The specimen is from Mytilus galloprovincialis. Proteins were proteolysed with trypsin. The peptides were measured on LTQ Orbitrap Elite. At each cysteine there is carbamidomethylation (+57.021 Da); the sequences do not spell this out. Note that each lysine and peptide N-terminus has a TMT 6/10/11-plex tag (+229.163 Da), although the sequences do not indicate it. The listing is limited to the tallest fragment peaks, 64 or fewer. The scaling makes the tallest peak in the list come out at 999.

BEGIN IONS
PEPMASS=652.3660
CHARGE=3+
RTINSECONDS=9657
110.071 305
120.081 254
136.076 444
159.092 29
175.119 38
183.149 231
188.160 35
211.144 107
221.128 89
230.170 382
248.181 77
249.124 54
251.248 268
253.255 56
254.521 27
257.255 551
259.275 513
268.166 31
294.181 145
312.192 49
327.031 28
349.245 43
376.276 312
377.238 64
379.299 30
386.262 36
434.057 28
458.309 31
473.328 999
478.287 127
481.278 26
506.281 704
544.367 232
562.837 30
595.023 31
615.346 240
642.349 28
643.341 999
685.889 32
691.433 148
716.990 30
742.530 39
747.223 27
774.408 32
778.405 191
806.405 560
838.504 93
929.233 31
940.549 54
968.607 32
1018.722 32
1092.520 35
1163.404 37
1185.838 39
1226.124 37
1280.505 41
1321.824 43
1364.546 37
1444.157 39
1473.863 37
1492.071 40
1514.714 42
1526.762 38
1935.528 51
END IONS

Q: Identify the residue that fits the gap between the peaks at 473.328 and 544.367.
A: Gap: 71.039 | Match: alanine (A) | Residue mass: 71.037

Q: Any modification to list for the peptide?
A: No, none to report.

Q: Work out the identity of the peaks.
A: y1 +K (376.28); y2 +P (473.33); y3 +A (544.37); y4 +F (691.43); y5 +F (838.50); b1 +F (377.24); b2 +E (506.28); b3 +H (643.34); b4 +Y (806.41); a1 (349.25); a2 (478.29); a3 (615.35); a4 (778.41); internal-PL-CO (183.15); internal-PL (211.14); internal-TF-CO (221.13); internal-TF (249.12); internal-PLT-H2O (294.18); internal-PLT (312.19); immonium H (110.07); immonium F (120.08); immonium Y (136.08); cleaved tag (230.17)

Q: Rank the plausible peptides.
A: FEHYPLTFFAPK
Est. probability: 99%

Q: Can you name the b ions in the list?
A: b1, b2, b3 and b4.

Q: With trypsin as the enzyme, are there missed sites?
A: None were missed.

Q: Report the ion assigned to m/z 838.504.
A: For m/z 838.504, the assignment is y5: the last 5 residues (FFAPK), charge 1+.

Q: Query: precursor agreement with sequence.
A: The error is +0.2 ppm, given a calculated m/z of 652.3659.